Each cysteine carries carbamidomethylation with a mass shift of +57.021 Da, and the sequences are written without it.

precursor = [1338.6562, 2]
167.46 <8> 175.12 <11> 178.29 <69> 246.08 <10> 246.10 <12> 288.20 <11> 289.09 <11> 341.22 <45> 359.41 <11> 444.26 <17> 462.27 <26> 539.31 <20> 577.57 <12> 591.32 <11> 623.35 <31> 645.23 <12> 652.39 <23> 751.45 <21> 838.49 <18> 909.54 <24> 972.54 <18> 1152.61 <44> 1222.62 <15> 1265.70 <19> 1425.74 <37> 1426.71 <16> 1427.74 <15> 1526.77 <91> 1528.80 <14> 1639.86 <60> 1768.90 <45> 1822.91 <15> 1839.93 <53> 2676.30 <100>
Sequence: FSKVEDMAELTCLNEASVLHNLR [99%]
Modifications: only the fixed ones; Chemical formula: C114H186N32O38S2; Theoretical neutral mass: 2675.3047 Da; Matched intensity: 58%; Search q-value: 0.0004; Measured neutral mass: 2675.298 Da; Order taken from the database: F1-V4, D6-M7, N14-E15, H20-N21
Peak assignments:
  175.12 y1
  288.20 y2
  539.31 y4
  652.39 y5
  751.45 y6
  838.49 y7
  909.54 y8
  1152.61 y10
  1265.70 y11
  1425.74 y12
  1526.77 y13
  1639.86 y14
  1768.90 y15
  1839.93 y16
  462.27 b4
  591.32 b5
  1822.91 y16-17
  444.26 b4-18

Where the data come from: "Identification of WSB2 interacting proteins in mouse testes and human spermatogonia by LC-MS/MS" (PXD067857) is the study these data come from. The study covers Homo sapiens and Mus musculus. Anti-WSB2 or IgG immunoprecipitation with Protein A Dynabeads, SDS elution, SDS-PAGE, in-gel reduction, alkylation and trypsin digestion, C18 StageTip cleanup; Orbitrap Fusion Lumos HCD, label-free quantification. Protease used: trypsin. Mass spectrometer: Orbitrap Fusion Lumos. Processing: isotope clusters collapsed and converted to charge 1; other peaks left as measured.